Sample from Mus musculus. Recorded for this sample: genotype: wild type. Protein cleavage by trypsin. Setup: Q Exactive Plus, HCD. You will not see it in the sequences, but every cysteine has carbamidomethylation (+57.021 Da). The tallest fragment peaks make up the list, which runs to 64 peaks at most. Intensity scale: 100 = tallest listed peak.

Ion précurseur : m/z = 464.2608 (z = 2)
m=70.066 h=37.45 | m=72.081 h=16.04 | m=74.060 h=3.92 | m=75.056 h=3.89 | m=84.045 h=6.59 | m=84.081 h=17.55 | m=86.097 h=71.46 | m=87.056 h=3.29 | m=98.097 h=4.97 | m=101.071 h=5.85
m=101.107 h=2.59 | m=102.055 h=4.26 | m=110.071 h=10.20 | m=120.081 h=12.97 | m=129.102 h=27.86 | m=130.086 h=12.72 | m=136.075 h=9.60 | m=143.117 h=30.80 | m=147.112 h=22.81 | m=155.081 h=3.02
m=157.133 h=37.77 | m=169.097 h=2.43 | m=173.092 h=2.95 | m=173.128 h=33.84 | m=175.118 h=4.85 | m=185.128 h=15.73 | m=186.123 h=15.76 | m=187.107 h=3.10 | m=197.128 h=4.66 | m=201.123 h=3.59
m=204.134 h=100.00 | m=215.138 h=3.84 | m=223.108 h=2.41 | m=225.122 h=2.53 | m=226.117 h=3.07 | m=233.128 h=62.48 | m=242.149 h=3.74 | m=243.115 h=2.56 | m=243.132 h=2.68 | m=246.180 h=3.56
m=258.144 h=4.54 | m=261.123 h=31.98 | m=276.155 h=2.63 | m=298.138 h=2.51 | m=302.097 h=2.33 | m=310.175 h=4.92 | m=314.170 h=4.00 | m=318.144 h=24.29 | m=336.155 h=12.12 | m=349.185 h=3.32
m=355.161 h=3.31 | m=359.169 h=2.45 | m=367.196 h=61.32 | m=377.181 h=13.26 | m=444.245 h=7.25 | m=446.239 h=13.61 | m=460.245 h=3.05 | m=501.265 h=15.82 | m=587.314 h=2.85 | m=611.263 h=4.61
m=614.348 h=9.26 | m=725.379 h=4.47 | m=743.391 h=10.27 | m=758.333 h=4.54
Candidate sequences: {"ALELGPAEK": 0.99}
Modified residues: none | Elemental formula: C41H70N10O14 | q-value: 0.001 | Precursor neutral mass: 926.507 Da | Cleavage: one end was not made by the enzyme | Residues whose order the peaks leave open: A1-L2, P6-A7
Ions assigned:
mz,ion
147.112,y1
276.155,y2
444.245,y4
501.265,y5
614.348,y6
743.391,y7
185.128,b2
314.170,b3
129.102,y1-H2O
130.086,y1-NH3
258.144,y2-H2O
725.379,y7-H2O
157.133,a2
226.117,internal-GPA
298.138,internal-PAE
355.161,internal-GPAE
70.066,Imm-P
84.045,Imm-E-H2O
84.081,Imm-K-NH3
86.097,Imm-L/I
101.107,Imm-K
102.055,Imm-E